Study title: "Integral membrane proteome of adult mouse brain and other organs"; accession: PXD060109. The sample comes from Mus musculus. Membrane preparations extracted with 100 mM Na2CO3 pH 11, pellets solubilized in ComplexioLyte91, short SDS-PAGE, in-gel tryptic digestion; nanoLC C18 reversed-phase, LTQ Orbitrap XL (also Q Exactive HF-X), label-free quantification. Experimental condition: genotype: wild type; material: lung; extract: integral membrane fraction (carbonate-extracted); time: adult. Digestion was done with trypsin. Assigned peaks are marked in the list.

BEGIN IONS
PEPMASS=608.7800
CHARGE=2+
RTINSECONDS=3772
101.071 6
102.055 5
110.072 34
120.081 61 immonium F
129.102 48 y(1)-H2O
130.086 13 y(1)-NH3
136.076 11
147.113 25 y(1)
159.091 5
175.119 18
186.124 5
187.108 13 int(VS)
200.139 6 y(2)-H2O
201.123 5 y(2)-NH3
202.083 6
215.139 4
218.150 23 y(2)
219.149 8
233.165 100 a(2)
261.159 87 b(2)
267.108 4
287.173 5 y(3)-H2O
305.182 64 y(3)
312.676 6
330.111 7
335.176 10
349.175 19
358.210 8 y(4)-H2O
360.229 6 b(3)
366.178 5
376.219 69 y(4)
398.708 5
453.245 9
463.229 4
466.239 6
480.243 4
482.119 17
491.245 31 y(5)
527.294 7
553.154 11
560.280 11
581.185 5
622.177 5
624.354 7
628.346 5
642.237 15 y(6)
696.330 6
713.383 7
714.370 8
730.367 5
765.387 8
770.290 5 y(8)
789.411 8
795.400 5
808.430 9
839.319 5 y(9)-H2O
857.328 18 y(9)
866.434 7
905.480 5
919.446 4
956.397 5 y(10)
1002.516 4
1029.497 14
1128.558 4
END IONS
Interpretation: LFVSGAC(+47.98)DASAK
Certainty: 90%
Not ruled out: none found
Molecular formula: C50H81N13O20S
Monoisotopic mass: 1215.5442 Da
Precursor error: +1.1 ppm
Residues whose order the peaks leave open: L1-F2, G5-A6